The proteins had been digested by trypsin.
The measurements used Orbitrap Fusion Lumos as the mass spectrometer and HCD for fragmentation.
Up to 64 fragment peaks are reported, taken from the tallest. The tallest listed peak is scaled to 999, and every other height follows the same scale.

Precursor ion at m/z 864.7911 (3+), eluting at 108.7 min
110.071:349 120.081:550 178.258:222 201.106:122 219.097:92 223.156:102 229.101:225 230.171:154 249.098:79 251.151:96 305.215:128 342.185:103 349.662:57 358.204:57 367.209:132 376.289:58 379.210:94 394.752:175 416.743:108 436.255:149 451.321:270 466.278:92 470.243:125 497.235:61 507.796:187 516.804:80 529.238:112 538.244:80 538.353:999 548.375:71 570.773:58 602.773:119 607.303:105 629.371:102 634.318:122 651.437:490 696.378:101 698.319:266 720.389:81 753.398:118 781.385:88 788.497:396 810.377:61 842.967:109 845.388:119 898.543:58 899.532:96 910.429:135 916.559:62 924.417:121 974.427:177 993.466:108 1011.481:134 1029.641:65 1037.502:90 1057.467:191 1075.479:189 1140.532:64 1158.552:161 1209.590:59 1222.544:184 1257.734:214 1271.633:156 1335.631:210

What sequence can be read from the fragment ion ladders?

In neutral form, the 3+ precursor at m/z 864.7911 has a mass of 2591.351 Da.

y ladder from the C-terminus, baseline water + proton = 19.018:
y1 451.321: +432.303 = K(+304.21)
y2 538.353: +87.032 = S
y3 651.437: +113.084 = L/I
y4 788.497: +137.060 = H
y5 916.559: +128.062 = Q
y6 1029.641: +113.082 = L/I
y8 1257.734: +228.093 = a gap consistent with D + L/I, or E + V, or M + P, or N + N
From the last y ion to the intact peptide (MH+): 1334.62 = an open gap

Stepping through the b ions from the N-terminus, beginning from a proton (1.007):
b1 436.255: +435.248 = M with the terminal +304.21
b3 698.319: +262.064 = a gap consistent with D + M(+15.99), or M + M
b4 845.388: +147.069 = F
b5 974.427: +129.039 = E
b6 1075.479: +101.052 = T
b7 1222.544: +147.065 = F
b8 1335.631: +113.087 = L/I

Putting the steps together: (+304.21)-M[262.064]FETFL[228.093]LQHLSK(+304.21). This is not a full sequence. Read L as L or I.

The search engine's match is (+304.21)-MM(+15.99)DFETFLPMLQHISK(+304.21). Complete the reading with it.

M(+15.99)D accounts for the 262.064 gap (calc. 262.062).
PM accounts for the 228.093 gap (calc. 228.093).
Whole peptide: calculated 2591.345 Da, measured 2591.351.

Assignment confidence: 0.90
Other candidates: (+304.21)-M(+15.99)MDFETFLPMLQHISK(+304.21) - 0.05
Interpreted peaks for the first candidate:
  451.321 y1
  538.353 y2
  651.437 y3
  788.497 y4
  394.752 y4++
  916.559 y5
  1029.641 y6
  1257.734 y8
  629.371 y8++
  436.255 b1
  698.319 b3
  845.388 b4
  974.427 b5
  1075.479 b6
  1222.544 b7
  1335.631 b8
  898.543 y5-H2O
  899.532 y5-NH3
  634.318 b3-CH4SO
  781.385 b4-CH4SO
  910.429 b5-CH4SO
  1011.481 b6-CH4SO
  1057.467 b6-H2O
  1158.552 b7-CH4SO
  1271.633 b8-CH4SO
  201.106 int PM-CO
  223.156 int HI-CO
  229.101 int PM
  251.151 int HI
  342.185 int LPM
  379.210 int LQH
  470.243 int PMLQ
  607.303 int PMLQH
  720.389 int PMLQHI
  110.071 H immonium
  120.081 F immonium
  305.215 tag ion